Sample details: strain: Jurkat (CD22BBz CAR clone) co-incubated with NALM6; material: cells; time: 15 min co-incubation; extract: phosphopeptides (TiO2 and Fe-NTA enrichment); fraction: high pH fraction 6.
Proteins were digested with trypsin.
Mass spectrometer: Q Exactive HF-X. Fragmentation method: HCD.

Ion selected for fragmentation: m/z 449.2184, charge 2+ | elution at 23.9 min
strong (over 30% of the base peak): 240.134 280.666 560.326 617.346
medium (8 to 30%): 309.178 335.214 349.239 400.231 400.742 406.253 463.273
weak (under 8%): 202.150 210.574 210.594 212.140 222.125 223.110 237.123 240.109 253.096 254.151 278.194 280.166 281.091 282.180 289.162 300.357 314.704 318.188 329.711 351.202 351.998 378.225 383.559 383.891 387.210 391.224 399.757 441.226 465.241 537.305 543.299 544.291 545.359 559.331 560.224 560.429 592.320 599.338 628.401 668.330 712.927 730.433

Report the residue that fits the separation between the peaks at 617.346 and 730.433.
A gap of 113.087 fits leucine or isoleucine (L/I), residue mass 113.084.

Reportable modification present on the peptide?
Yes, it is modified: phosphorylation on S1 and a heavy SILAC label on R9.

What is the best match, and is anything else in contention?
S(ph)LGPGAGPR(+6) (99%)

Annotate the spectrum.
y6 560.33 | b3-H3PO4 240.13 | y6 2+ 280.67 | y7 617.35 | y5 463.27 | y3 335.21 | precursor-H3PO4 2+ 400.23 | y4 406.25 | y7 2+ 309.18 | b2 281.09 | a2 253.10 | y2 278.19 | y3-NH3 318.19 | y6-NH3 543.30 | y8 730.43

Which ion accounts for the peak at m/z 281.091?
Ion: b2. m/z: 281.091. Corresponds to the first 2 residues (SL), charge 1+.

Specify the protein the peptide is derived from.
Endonuclease III-like protein 1 (NTHL1, P78549), residues 14 to 22.

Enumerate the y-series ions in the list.
y2, y3, y4, y5, y6, y7 and y8.

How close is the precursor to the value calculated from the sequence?
The calculated m/z is 449.2179, so the error is +1.1 ppm.